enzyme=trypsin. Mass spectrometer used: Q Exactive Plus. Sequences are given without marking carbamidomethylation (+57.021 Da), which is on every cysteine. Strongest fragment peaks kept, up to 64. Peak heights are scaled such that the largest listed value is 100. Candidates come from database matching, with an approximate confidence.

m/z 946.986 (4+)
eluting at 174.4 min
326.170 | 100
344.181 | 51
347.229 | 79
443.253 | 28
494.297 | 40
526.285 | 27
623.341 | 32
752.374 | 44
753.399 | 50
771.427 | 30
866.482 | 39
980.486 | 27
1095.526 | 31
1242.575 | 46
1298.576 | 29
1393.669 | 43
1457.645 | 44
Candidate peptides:
1. LTEVQSIITATSANTELVLETLSQM(ox)DDLEEFLSK (confidence 0.90)
PTMs: oxidation on M25
Share of listed intensity explained: 75%
Labelled peaks: 326.170 = b3-H2O, 344.181 = b3, 347.229 = y3, 443.253 = b4, 494.297 = y4, 623.341 = y5, 752.374 = y6, 771.427 = b7, 980.486 = y8, 1095.526 = y9, 1242.575 = y10, 1457.645 = y12